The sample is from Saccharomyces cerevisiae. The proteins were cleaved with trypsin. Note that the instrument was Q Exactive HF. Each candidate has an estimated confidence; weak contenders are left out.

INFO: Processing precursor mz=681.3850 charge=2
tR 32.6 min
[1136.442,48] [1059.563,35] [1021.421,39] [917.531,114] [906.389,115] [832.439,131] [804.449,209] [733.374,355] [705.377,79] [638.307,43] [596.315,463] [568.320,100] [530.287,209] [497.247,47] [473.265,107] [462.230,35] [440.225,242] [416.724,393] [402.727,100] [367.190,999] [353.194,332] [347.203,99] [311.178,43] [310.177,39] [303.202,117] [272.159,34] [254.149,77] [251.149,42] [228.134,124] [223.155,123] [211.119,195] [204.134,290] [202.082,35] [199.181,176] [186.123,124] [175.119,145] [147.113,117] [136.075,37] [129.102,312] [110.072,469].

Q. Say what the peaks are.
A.
110.072: imm. H
129.102: y1-H2O
147.113: y1
186.123: y2-H2O
204.134: y2
211.119: b2-NH3
228.134: int. IN
303.202: y3
367.190: b7++
416.724: b8++
440.225: b4
473.265: b9++
497.247: b5
530.287: b10++
568.320: a6
596.315: b6
705.377: a7
733.374: b7
804.449: a8
832.439: b8
1059.563: b10

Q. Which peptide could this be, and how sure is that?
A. ARPDGVHVINVGK
Match confidence: 0.99
Also possible: none in contention

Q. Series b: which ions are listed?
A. b4, b5, b6, b7, b8, b9 and b10.

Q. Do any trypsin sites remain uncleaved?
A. No.

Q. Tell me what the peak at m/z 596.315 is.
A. m/z 596.315 is identified as b6, representing the first 6 residues (ARPDGV), charge 1+.